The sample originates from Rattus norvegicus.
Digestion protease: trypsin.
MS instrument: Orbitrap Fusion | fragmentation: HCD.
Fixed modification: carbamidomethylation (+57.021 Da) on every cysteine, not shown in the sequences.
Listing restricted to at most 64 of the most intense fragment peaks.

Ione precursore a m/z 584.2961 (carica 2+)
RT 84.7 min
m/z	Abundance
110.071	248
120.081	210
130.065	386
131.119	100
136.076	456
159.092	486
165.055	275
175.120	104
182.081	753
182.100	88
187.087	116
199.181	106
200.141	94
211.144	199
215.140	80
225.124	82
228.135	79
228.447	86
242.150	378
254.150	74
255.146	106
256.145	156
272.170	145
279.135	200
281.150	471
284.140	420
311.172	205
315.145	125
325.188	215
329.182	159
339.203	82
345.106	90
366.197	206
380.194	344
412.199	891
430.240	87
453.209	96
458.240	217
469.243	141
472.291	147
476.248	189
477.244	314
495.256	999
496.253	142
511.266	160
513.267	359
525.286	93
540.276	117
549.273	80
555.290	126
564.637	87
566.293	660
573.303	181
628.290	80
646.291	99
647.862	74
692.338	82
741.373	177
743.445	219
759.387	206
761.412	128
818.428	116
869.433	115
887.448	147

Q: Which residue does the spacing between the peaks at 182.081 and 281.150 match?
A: The residue matching the gap of 99.069 is valine (V), residue mass 99.068.

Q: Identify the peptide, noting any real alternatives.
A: IQSFPWQVY (0.99)

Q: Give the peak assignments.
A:
120.081  imm(F)
136.076  imm(Y)
159.092  imm(W)
182.081  y1
225.124  b2-NH3
242.150  b2
281.150  y2
311.172  b3-H2O
329.182  b3
412.199  int. PWQ
458.240  b4-H2O
476.248  b4
511.266  int. PWQV
555.290  b5-H2O
573.303  b5
692.338  y5
741.373  b6-H2O
759.387  b6
869.433  b7-H2O
887.448  b7